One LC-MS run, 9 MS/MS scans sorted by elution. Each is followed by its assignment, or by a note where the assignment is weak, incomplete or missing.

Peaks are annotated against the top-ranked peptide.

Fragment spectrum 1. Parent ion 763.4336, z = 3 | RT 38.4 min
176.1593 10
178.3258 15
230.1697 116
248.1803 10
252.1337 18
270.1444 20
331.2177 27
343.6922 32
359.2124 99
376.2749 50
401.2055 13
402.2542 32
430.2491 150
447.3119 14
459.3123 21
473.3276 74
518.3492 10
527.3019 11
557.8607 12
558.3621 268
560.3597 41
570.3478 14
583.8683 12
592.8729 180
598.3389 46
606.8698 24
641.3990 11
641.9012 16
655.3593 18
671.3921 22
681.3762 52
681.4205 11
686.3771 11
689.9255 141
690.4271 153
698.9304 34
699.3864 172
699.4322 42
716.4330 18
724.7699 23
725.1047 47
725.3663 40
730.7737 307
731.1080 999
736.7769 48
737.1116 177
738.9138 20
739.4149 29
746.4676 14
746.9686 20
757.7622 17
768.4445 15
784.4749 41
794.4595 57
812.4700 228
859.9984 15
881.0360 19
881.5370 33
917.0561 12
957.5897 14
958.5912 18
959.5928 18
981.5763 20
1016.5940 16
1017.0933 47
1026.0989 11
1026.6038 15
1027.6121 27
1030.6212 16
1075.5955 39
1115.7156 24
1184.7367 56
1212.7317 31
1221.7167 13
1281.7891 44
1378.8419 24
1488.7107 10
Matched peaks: 376.2749 y_1 +K(+229.16), 473.3276 y_2 +P, 560.3597 y_3 +S, 459.3123 y_4(2+) +K(+229.16), 1115.7156 y_6 +PT, 558.3621 y_6(2+), 738.9138 y_9(2+) +PPS(+79.97), 359.2124 b_1 +(+229.16)-E, 430.2491 b_2 +A, 527.3019 b_3 +P, 598.3389 b_4 +A, 699.3864 b_5 +T, 812.4700 b_6 +L, 1184.7367 y_7-H3PO4, 592.8729 y_7-H3PO4(2+), 1281.7891 y_8-H3PO4, 641.3990 y_8-H3PO4(2+), 1378.8419 y_9-H3PO4, 689.9255 y_9-H3PO4(2+), 746.4676 y_10-H3PO4(2+), 881.0360 y_13-H3PO4(2+), 681.3762 b_5-H2O, 794.4595 b_6-H2O, 1075.5955 b_9-H3PO4, 331.2177 a_1, 402.2542 a_2, 570.3478 a_4, 671.3921 a_5, 784.4749 a_6, 730.7737 precursor-H3PO4(3+), 757.7622 precursor-NH3(3+), 252.1337 int PAT-H2O, 270.1444 int PAT, 230.1697 whole tag, 641.9012 y_8-H3PO4(2+) 13C, 690.4271 y_9-H3PO4(2+) 13C, 739.4149 y_9(2+) 13C, 746.9686 y_10-H3PO4(2+) 13C, 881.5370 y_13-H3PO4(2+) 13C
Sequence: (+229.16)-EAPATLPPS(+79.97)PTK(+229.16)SPK(+229.16) [99%]
Molecular formula: C92[13C]12H174N20[15N]3O31P
Bonds covered: 11 of 14
Order not fixed by the main ion series: P7-S9, P10-T11

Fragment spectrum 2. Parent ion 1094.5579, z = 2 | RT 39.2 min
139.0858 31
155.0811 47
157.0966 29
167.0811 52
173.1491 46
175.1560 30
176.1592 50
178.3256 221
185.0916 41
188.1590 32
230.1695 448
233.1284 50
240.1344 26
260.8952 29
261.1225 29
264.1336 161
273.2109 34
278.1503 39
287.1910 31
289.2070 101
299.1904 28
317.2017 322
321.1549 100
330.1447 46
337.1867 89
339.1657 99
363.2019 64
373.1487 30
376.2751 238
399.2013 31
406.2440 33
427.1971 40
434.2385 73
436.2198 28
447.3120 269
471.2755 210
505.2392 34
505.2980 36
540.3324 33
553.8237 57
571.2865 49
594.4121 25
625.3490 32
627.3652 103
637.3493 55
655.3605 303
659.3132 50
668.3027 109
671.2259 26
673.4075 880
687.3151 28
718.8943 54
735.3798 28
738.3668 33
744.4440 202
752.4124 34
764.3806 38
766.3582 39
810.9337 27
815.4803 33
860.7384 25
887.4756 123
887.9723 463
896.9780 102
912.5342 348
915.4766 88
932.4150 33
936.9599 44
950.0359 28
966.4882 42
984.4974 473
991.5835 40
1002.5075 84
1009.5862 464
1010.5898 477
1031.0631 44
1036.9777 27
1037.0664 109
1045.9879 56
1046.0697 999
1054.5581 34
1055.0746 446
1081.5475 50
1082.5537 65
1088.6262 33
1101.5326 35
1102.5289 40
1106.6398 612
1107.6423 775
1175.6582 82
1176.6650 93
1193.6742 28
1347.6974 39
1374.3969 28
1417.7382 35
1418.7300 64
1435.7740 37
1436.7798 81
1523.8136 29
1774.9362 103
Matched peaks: 376.2751 y_1 +K(+229.16), 447.3120 y_2 +A, 673.4075 y_4 +PE, 744.4440 y_5 +A, 815.4803 y_6 +A, 912.5342 y_7 +P, 1009.5862 y_8 +P, 505.2980 y_8(2+), 1106.6398 y_9 +P, 553.8237 y_9(2+), 317.2017 b_1 +(+229.16)-S, 471.2755 b_3 +PG, 655.3605 b_5 +PS, 752.4124 b_6 +P, 915.4766 b_7 +Y, 991.5835 y_8-H2O, 1088.6262 y_9-H2O, 1175.6582 y_10-H3PO4, 1435.7740 y_12-H3PO4, 887.4756 y_16-H3PO4(2+), 637.3493 b_5-H2O, 984.4974 b_8-H3PO4, 1081.5475 b_9-H3PO4, 1417.7382 b_13-H3PO4, 289.2070 a_1, 627.3652 a_5, 155.0811 int PG, 157.0966 int PS-CO, 167.0811 int PS-H2O, 185.0916 int PS, 233.1284 int PY-CO, 240.1344 int PAA, 261.1225 int PY, 337.1867 int PPAA, 339.1657 int PGPS, 363.2019 int PPPA, 434.2385 int PPPAA, 436.2198 int PGPSP, 230.1695 whole tag, 1010.5898 y_8 13C, 1082.5537 b_9-H3PO4 13C, 1107.6423 y_9 13C, 1176.6650 y_10-H3PO4 13C
Sequence: (+229.16)-SPGPSPYS(+79.97)PPPAAPEAK(+229.16) [99%]
Molecular formula: C91[13C]8H153N20[15N]2O31P
Bonds covered: 13 of 16
Order not fixed by the main ion series: P2-G3, P4-S5, P14-E15

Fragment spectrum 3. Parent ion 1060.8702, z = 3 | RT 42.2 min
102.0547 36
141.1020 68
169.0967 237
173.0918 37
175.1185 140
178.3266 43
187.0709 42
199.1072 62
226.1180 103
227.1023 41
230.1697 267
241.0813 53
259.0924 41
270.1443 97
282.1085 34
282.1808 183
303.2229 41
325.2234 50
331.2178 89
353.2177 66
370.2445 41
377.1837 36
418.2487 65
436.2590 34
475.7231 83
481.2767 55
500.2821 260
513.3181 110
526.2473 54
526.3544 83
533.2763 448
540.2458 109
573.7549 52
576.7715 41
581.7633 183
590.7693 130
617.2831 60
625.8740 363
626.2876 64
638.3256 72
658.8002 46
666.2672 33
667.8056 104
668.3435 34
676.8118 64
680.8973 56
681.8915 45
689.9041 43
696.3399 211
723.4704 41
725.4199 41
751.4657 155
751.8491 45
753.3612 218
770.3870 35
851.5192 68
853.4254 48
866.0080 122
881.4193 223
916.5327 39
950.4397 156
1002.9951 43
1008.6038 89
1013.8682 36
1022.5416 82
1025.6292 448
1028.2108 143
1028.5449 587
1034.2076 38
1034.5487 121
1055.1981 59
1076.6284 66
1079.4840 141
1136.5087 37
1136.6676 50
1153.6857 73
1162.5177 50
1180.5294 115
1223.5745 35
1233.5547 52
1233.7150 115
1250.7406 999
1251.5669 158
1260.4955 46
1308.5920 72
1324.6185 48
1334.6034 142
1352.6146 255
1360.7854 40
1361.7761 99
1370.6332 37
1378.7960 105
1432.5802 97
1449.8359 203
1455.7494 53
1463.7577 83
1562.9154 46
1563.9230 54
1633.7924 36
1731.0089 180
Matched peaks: 175.1185 y_1 +R, 500.2821 y_4 +PVE, 1025.6292 y_7 +PAK(+229.16), 513.3181 y_7(2+), 1153.6857 y_8 +Q, 1250.7406 y_9 +P, 625.8740 y_9(2+), 1378.7960 y_10 +Q, 689.9041 y_10(2+), 1449.8359 y_11 +A, 725.4199 y_11(2+), 1562.9154 y_12 +L, 1731.0089 y_14 +PA, 866.0080 y_14(2+), 916.5327 y_15(2+) +T, 331.2178 b_1 +(+229.16)-T, 418.2487 b_2 +S, 533.2763 b_3 +D, 696.3399 b_4 +Y, 753.3612 b_5 +G, 881.4193 b_6 +Q, 1008.6038 y_7-NH3, 1136.6676 y_8-NH3, 1233.7150 y_9-NH3, 1360.7854 y_10-H2O, 1361.7761 y_10-NH3, 680.8973 y_10-H2O(2+), 950.4397 b_7-H3PO4, 1079.4840 b_8-H3PO4, 1180.5294 b_9-H3PO4, 1260.4955 b_9-H2O, 1251.5669 b_10-H3PO4, 1352.6146 b_11-H3PO4, 1432.5802 b_11-H2O, 1633.7924 b_14-H3PO4, 303.2229 a_1, 668.3435 a_4, 853.4254 a_6, 1028.2108 precursor-H3PO4(3+), 1055.1981 precursor-NH3(3+), 141.1020 int PA-CO, 169.0967 int PA, 173.0918 int TA, 199.1072 int TP, 226.1180 int QP, 270.1443 int ATP, 282.1808 int PAL, 353.2177 int PALA, 481.2767 int PALAQ, 526.3544 int PAK(+229.16), 751.4657 int PQPAK(+229.16), 851.5192 int PAK(+229.16)PVE, 102.0547 imm E, 230.1697 whole tag, 1563.9230 y_12 13C
Sequence: (+229.16)-TSDYGQS(+79.97)ETATPALAQPQPAK(+229.16)PVER [99%]
Molecular formula: C129[13C]8H221N34[15N]2O48P
Bonds covered: 16 of 24
Order not fixed by the main ion series: S7-A10, P12-A13, P19-K21, P22-E24

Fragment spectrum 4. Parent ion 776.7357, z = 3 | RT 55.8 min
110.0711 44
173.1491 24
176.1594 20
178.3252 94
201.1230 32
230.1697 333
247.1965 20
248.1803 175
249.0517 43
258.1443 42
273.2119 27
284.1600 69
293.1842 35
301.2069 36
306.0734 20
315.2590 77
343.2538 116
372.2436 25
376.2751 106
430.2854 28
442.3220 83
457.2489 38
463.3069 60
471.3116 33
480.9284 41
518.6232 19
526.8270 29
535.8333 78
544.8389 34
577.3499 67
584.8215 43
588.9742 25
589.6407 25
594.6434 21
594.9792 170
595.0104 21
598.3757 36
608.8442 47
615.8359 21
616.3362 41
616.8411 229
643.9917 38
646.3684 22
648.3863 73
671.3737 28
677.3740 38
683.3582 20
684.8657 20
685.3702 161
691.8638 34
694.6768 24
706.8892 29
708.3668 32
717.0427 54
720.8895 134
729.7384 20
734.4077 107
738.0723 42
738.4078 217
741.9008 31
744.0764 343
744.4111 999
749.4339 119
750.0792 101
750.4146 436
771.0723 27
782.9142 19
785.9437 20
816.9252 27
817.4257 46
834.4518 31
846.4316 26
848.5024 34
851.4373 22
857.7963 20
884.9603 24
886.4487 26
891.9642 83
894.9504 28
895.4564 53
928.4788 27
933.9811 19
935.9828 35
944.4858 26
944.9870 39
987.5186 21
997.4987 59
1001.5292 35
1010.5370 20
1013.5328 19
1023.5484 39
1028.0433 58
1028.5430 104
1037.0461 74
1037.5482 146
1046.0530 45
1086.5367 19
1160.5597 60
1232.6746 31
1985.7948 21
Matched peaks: 376.2751 y_1 +K(+229.16), 463.3069 y_2 +S, 577.3499 y_3 +N, 648.3863 y_4 +A, 749.4339 y_5 +T, 848.5024 y_6 +V, 997.4987 y_7 +C(+45.99), 1160.5597 y_8 +Y, 816.9252 y_10(2+) +K(+229.16)D, 343.2538 b_1 +(+229.16)-I, 442.3220 b_2 +V, 584.8215 b_6(2+), 851.4373 y_11-H3PO4(2+), 894.9504 y_12-H3PO4(2+), 944.4858 y_13-H3PO4(2+), 598.3757 b_4-H3PO4, 535.8333 b_6-H3PO4(2+), 691.8638 b_8-H3PO4(2+), 315.2590 a_1, 744.0764 precursor-H3PO4(3+), 230.1697 whole tag, 817.4257 y_10(2+) 13C, 895.4564 y_12-H3PO4(2+) 13C, 944.9870 y_13-H3PO4(2+) 13C
Sequence: (+229.16)-IVSS(+79.97)K(+229.16)DYC(+45.99)VTANSK(+229.16) [90%] or (+229.16)-IVS(+79.97)SK(+229.16)DYC(+45.99)VTANSK(+229.16) [10%]
Localization is not certain.
Molecular formula: C89[13C]12H170N20[15N]3O32PS2
Bonds covered: 11 of 13
Order not fixed by the main ion series: S3-S4, K5-D6

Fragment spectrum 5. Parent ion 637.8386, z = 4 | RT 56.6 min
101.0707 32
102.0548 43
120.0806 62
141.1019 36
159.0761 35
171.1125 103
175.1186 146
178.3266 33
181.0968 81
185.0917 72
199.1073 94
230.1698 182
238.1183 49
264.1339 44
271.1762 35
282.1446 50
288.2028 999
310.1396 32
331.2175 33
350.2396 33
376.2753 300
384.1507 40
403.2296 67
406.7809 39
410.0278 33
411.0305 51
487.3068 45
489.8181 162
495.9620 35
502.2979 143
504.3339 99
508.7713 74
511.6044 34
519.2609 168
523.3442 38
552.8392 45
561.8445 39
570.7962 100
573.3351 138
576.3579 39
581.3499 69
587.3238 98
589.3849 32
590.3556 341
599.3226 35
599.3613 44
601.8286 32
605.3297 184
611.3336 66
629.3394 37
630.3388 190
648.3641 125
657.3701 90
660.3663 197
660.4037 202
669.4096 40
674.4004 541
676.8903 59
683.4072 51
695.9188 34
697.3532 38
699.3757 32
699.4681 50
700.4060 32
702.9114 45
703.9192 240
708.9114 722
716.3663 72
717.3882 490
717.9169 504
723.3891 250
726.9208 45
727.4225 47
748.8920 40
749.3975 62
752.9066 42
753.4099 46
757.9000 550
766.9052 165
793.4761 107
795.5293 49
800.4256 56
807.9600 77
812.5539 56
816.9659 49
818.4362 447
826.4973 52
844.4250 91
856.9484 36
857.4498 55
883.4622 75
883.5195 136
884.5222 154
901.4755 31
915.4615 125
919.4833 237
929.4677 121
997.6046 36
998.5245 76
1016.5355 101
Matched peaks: 175.1186 y_1 +R, 288.2028 y_2 +I, 403.2296 y_3 +D, 502.2979 y_4 +V, 573.3351 y_5 +A, 660.3663 y_6 +S, 717.3882 y_7 +G, 818.4362 y_8 +T, 919.4833 y_9 +T, 1016.5355 y_10 +P, 508.7713 y_10(2+), 331.2175 b_1 +(+229.16)-T, 699.4681 b_4 +VIR, 350.2396 b_4(2+), 812.5539 b_5 +L, 406.7809 b_5(2+), 723.3891 b_12(2+), 766.9052 b_13(2+) +S, 271.1762 y_2-NH3, 699.3757 y_7-H2O, 800.4256 y_8-H2O, 901.4755 y_9-H2O, 998.5245 y_10-H2O, 795.5293 b_5-NH3, 489.8181 b_7-H3PO4(2+), 561.8445 b_9-H3PO4(2+), 601.8286 b_9-H2O(2+), 590.3556 b_10-H3PO4(2+), 630.3388 b_10-H2O(2+), 674.4004 b_12-H3PO4(2+), 717.9169 b_13-H3PO4(2+), 757.9000 b_13-H2O(2+), 816.9659 b_15-H3PO4(2+), 856.9484 b_15-H2O(2+), 857.4498 b_15-NH3(2+), 159.0761 int AS, 171.1125 int AV, 181.0968 int PT-H2O, 185.0917 int SP, 199.1073 int PT, 230.1698 whole tag
Sequence: (+229.16)-TVIRLPS(+79.97)GSGPASPTTGSAVDIR [90%] or (+229.16)-TVIRLPSGS(+79.97)GPASPTTGSAVDIR [10%]
Localization is not certain.
Molecular formula: C103[13C]4H184N30[15N]O38P
Bonds covered: 14 of 22
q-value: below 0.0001
Order not fixed by the main ion series: V2-R4, P6-A12

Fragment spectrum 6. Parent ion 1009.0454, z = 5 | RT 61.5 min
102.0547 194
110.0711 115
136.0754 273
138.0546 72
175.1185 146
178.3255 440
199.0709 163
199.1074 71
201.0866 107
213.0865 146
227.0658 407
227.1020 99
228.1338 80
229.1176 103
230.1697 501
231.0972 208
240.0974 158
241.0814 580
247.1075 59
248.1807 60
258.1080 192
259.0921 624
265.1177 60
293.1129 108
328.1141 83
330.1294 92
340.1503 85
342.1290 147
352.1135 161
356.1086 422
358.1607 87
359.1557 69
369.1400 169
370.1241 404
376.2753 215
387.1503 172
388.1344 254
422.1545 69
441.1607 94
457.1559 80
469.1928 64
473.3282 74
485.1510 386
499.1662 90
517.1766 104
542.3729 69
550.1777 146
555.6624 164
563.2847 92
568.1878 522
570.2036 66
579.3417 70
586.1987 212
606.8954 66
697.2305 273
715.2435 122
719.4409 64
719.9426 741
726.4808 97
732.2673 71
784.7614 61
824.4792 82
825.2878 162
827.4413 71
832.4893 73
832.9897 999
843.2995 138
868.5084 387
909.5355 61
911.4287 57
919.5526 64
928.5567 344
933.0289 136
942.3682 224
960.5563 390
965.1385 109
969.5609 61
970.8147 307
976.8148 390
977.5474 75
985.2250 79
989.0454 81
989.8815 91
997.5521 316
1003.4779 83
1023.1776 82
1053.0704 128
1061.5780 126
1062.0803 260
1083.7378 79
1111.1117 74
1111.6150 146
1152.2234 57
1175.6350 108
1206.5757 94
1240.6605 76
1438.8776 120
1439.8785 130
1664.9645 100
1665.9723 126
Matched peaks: 376.2753 y_1 +K(+229.16), 473.3282 y_2 +P, 726.4808 y_4 +PR, 1083.7378 y_5 +K(+229.16), 542.3729 y_5(2+), 606.8954 y_6(2+) +E, 1438.8776 y_8 +PE, 719.9426 y_8(2+), 1664.9645 y_10 +PE, 832.9897 y_10(2+), 555.6624 y_10(3+), 868.5084 y_11(2+) +A, 579.3417 y_11(3+), 933.0289 y_12(2+) +E, 997.5521 y_13(2+) +E, 1061.5780 y_14(2+) +Q, 1111.1117 y_15(2+) +V, 1175.6350 y_16(2+) +E, 824.4792 y_10-NH3(2+), 989.0454 y_13-NH3(2+), 1053.0704 y_14-NH3(2+), 227.0658 b_2-H3PO4, 356.1086 b_3-H3PO4, 485.1510 b_4-H3PO4, 586.1987 b_5-H3PO4, 715.2435 b_6-H3PO4, 843.2995 b_7-H3PO4, 942.3682 b_8-H3PO4, 330.1294 int EEA, 340.1503 int VEE-H2O, 358.1607 int VEE, 359.1557 int TEQ, 369.1400 int EEQ-H2O, 370.1241 int EEE-H2O, 387.1503 int EEQ, 388.1344 int EEE, 422.1545 int YEE, 517.1766 int EEEE, 102.0547 imm E, 136.0754 imm Y, 230.1697 whole tag, 1062.0803 y_14(2+) 13C, 1111.6150 y_15(2+) 13C, 1439.8785 y_8 13C, 1665.9723 y_10 13C
Sequence: (+42.01)-S(+79.97)DEETEQVEEQYEEEEEAQEEEVQEEAPEPEEK(+229.16)PRPK(+229.16) [99%]
Molecular formula: C202[13C]8H321N48[15N]2O91P
Bonds covered: 13 of 36
Order not fixed by the main ion series: S1-E21, P28-E29, P30-E31, P34-R35

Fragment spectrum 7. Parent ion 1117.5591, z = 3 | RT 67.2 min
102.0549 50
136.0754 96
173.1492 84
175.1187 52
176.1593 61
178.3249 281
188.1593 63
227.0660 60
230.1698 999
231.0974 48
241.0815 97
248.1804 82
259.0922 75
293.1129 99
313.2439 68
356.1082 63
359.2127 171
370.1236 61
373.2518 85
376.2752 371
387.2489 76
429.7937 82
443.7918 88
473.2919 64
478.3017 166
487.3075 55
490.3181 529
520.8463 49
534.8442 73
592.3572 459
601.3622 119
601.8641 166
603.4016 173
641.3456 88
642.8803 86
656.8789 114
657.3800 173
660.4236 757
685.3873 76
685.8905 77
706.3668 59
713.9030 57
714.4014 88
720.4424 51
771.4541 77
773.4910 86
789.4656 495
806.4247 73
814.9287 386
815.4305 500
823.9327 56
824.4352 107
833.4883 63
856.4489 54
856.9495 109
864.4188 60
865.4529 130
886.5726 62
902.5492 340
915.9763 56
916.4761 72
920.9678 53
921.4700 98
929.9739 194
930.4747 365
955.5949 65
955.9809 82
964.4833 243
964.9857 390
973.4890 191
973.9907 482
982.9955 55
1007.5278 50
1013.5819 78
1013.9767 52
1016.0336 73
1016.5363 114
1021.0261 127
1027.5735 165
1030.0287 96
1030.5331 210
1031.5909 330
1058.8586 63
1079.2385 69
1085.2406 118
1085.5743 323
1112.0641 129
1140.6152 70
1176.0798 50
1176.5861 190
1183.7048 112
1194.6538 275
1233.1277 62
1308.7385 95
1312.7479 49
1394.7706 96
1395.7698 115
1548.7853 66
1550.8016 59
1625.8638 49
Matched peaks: 376.2752 y_1 +K(+229.16), 490.3181 y_2 +N, 603.4016 y_3 +L, 660.4236 y_4 +G, 789.4656 y_5 +E, 902.5492 y_6 +I, 1031.5909 y_7 +E, 1194.6538 y_8 +Y, 1394.7706 y_10 +SL, 359.2127 b_1 +(+229.16)-E, 773.4910 b_3 +GK(+229.16), 387.2489 b_3(2+), 886.5726 b_4 +L, 443.7918 b_4(2+), 641.3456 b_7(2+) +S(+79.97)LD, 473.2919 y_2-NH3, 771.4541 y_5-H2O, 1013.5819 y_7-H2O, 955.5949 b_5-H3PO4, 478.3017 b_5-H3PO4(2+), 534.8442 b_6-H3PO4(2+), 1183.7048 b_7-H3PO4, 592.3572 b_7-H3PO4(2+), 1312.7479 b_8-H3PO4, 656.8789 b_8-H3PO4(2+), 685.3873 b_9-H3PO4(2+), 713.9030 b_10-H3PO4(2+), 814.9287 b_12-H3PO4(2+), 865.4529 b_13-H3PO4(2+), 929.9739 b_14-H3PO4(2+), 973.4890 b_15-H3PO4(2+), 1030.0287 b_16-H3PO4(2+), 1176.0798 b_18-H3PO4(2+), 231.0974 int TE, 293.1129 int YE, 102.0549 imm E, 136.0754 imm Y, 230.1698 whole tag, 657.3800 b_8-H3PO4(2+) 13C, 685.8905 b_9-H3PO4(2+) 13C, 714.4014 b_10-H3PO4(2+) 13C, 815.4305 b_12-H3PO4(2+) 13C, 930.4747 b_14-H3PO4(2+) 13C, 1030.5331 b_16-H3PO4(2+) 13C, 1395.7698 y_10 13C
Sequence: (+229.16)-EGK(+229.16)LS(+79.97)LDEGGSDTESLYEIEGLNK(+229.16) [90%]
Molecular formula: C133[13C]12H236N30[15N]3O54P
Bonds covered: 13 of 23
Order not fixed by the main ion series: G2-K3, S5-D7, E8-E14, S15-L16

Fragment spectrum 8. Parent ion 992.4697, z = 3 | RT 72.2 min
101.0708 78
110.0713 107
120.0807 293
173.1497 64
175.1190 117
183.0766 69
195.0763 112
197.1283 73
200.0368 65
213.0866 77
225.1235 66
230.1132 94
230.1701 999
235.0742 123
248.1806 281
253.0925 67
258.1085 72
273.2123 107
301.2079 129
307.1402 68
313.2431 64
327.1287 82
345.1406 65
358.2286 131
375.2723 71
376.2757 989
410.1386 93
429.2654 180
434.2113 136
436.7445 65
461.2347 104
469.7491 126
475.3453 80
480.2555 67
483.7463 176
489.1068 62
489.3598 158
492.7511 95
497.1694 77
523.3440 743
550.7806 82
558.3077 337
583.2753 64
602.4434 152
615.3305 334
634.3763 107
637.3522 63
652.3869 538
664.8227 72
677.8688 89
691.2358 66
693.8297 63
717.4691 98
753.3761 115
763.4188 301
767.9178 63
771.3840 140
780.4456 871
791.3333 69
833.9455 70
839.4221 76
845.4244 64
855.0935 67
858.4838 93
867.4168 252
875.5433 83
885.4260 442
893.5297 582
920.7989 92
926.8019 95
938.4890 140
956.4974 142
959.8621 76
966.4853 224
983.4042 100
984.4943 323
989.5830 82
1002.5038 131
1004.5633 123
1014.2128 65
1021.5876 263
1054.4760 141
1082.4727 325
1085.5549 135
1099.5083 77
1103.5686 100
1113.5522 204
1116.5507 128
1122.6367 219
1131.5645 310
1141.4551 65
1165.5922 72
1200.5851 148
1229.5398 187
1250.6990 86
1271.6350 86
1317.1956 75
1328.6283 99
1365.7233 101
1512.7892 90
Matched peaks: 376.2757 y_1 +K(+229.16), 523.3440 y_2 +F, 652.3869 y_3 +E, 780.4456 y_4 +Q, 893.5297 y_5 +I, 1021.5876 y_6 +Q, 1122.6367 y_7 +T, 1250.6990 y_8 +Q, 1365.7233 y_9 +D, 1512.7892 y_10 +F, 301.2079 b_1 +(+229.16)-A, 358.2286 b_2 +G, 429.2654 b_3 +A, 558.3077 b_4 +E, 615.3305 b_5 +G, 983.4042 b_8 +S(+79.97)SN, 1082.4727 b_9 +V, 1229.5398 b_10 +F, 634.3763 y_3-H2O, 763.4188 y_4-NH3, 1004.5633 y_6-NH3, 771.3840 b_7-H3PO4, 885.4260 b_8-H3PO4, 984.4943 b_9-H3PO4, 1131.5645 b_10-H3PO4, 273.2123 a_1, 1054.4760 a_9, 230.1132 int QT, 235.0742 int SM(+15.99), 258.1085 int QE, 327.1287 int DQT-H2O, 345.1406 int DQT, 410.1386 int M(+15.99)FD, 497.1694 int SM(+15.99)FD, 101.0708 imm Q, 120.0807 imm F, 230.1701 whole tag
Sequence: (+229.16)-AGAEGS(+79.97)SNVFSM(+15.99)FDQTQIQEFK(+229.16) [60%] or (+229.16)-AGAEGSS(+79.97)NVFSM(+15.99)FDQTQIQEFK(+229.16) [40%]
Localization is not certain.

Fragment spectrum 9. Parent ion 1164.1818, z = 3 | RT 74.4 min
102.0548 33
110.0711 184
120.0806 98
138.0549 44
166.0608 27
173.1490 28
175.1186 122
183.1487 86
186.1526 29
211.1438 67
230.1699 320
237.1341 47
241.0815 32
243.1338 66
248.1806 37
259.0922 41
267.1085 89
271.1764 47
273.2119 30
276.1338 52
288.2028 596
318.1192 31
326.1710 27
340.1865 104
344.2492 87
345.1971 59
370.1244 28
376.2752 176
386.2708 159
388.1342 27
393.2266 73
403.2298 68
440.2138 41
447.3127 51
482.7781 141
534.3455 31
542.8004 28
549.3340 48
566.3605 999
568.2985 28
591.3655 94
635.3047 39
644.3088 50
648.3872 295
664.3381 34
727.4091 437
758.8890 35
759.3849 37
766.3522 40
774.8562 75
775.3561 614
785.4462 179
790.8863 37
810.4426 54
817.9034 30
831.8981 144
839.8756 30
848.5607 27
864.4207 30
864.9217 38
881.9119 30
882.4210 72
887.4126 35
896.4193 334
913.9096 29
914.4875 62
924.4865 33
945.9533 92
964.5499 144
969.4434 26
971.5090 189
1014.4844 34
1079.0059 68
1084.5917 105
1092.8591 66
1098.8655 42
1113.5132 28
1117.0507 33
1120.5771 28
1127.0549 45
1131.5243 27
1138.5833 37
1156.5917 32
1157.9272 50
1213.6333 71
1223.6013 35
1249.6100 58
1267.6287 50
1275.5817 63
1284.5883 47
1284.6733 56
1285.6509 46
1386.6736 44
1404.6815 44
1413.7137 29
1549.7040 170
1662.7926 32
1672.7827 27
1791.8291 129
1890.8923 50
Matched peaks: 175.1186 y_1 +R, 288.2028 y_2 +I, 403.2298 y_3 +D, 727.4091 y_6 +PNI, 345.1971 b_1 +(+229.16)-D, 964.5499 b_4 +K(+229.16)FD, 482.7781 b_4(2+), 644.3088 b_7(2+) +SC(+45.99)S, 1549.7040 b_9 +FD, 775.3561 b_9(2+), 1662.7926 b_10 +L, 831.8981 b_10(2+), 1791.8291 b_11 +E, 896.4193 b_11(2+), 1890.8923 b_12 +V, 945.9533 b_12(2+), 1014.4844 b_13(2+) +H, 1079.0059 b_14(2+) +E, 271.1764 y_2-NH3, 810.4426 y_7-H3PO4, 635.3047 b_7-H2O(2+), 766.3522 b_9-H2O(2+), 887.4126 b_11-H2O(2+), 1113.5132 b_15-H3PO4(2+), 1131.5243 precursor-H3PO4(3+), 237.1341 int VH, 243.1338 int LE, 267.1085 int HE, 440.2138 int PNID, 102.0548 imm E, 110.0711 imm H, 120.0806 imm F, 230.1699 whole tag
Sequence: (+229.16)-DK(+229.16)FDSC(+45.99)SFDLEVHES(+79.97)TGTT(+79.97)PNIDIR [75%] or (+229.16)-DK(+229.16)FDSC(+45.99)SFDLEVHESTGT(+79.97)T(+79.97)PNIDIR [15%] or (+229.16)-DK(+229.16)FDSC(+45.99)SFDLEVHEST(+79.97)GTT(+79.97)PNIDIR [10%]
Localization is not certain.

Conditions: The sample was sourced from Mus musculus. The sample: strain: C57BL/6J; material: quadriceps muscle; extract: TiO2 phosphopeptide enrichment (acetyl-lysine flow-through); sex: female; mixed groups: young, aged, aged + Corylin, pooled reference. Protease: trypsin. The measurements were made on Orbitrap Fusion Lumos.